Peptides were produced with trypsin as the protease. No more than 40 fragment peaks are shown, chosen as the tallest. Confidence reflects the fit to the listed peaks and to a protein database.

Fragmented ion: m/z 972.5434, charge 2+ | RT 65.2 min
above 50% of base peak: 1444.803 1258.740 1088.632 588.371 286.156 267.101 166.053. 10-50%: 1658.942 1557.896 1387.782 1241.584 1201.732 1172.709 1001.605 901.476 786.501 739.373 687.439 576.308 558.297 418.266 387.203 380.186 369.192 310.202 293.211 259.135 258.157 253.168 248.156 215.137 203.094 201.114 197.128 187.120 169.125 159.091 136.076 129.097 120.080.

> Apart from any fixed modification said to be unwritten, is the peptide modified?
No modification to report.

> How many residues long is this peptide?
It contains 19 residues.

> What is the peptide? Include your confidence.
VWTLGEGLSSQVVGLAVTK
ID confidence: near certain, 99%
Competing matches: nothing close

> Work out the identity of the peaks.
248.156: y(2)+ | 418.266: y(4)+ | 588.371: y(6)+ | 687.439: y(7)+ | 786.501: y(8)+ | 1001.605: y(10)+ | 1088.632: y(11)+ | 1201.732: y(12)+ | 1258.740: y(13)+ | 1387.782: y(14)+ | 1444.803: y(15)+ | 1557.896: y(16)+ | 1658.942: y(17)+ | 286.156: b(2)+ | 387.203: b(3)+ | 369.192: b(3)-H2O+ | 258.157: a(2)+ | 197.128: internal TL-H2O | 215.137: internal TL | 159.091: Imm-W

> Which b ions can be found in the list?
b2 and b3.

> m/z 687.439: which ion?
Peak m/z 687.439 -> y(7)+: the last 7 residues (VGLAVTK), charge 1+.

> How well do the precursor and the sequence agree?
From the calculated m/z, 972.5437, an error of -0.3 ppm follows.

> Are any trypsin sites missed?
No missed sites.